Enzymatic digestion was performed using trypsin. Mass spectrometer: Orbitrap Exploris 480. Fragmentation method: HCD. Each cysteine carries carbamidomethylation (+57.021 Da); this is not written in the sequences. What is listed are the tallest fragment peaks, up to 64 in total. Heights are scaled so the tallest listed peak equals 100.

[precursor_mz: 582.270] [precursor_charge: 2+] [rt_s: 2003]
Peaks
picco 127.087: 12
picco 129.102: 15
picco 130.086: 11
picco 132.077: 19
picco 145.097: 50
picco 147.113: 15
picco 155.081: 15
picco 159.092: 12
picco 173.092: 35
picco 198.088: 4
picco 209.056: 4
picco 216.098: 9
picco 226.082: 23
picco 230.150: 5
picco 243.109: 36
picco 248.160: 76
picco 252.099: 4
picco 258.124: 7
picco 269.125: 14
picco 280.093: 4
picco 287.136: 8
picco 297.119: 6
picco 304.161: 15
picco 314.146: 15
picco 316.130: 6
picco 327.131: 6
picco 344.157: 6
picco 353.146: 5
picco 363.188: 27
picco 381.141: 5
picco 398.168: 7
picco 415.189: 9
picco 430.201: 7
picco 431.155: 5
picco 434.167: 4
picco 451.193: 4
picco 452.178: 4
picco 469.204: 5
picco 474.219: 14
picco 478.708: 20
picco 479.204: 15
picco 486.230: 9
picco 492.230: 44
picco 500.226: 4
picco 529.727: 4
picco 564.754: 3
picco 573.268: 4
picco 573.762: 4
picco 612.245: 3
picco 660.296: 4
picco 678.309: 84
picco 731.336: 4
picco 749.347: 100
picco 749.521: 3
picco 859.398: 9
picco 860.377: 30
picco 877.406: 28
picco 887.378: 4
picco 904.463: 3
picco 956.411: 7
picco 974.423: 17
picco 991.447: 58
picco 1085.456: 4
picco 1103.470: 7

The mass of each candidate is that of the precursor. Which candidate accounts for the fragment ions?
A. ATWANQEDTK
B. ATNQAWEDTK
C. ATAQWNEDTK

Option B.

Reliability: almost certain, 99%
Identified fragments:
  749.347 y6+
  678.309 y5+
  248.160 y2+
  991.447 y8+
  145.097 a2+
  492.230 y4+
  243.109 internal NQ
  173.092 b2+
  860.377 y7-NH3+
  877.406 y7+
  363.188 y3+
  974.423 y8-NH3+
  147.113 y1+
  155.081 b2-H2O+
  129.102 y1-H2O+
  314.146 internal NQA
  474.219 y4-H2O+
  269.125 b3-H2O+
  159.092 imm. W
  130.086 y1-NH3+
  216.098 internal TN
  415.189 b4+
  486.230 b5+
  859.398 y7-H2O+
  287.136 b3+
  258.124 internal AW
  430.201 y7-H2O++
  398.168 b4-NH3+
  316.130 internal WE
  344.157 internal TNQ
  431.155 internal WED
  230.150 y2-H2O+
  469.204 b5-NH3+
  660.296 y5-H2O+
  500.226 internal NQAW
  731.336 y6-H2O+
  573.268 p-H2O++
  573.762 p-NH3++
  198.088 internal TN-H2O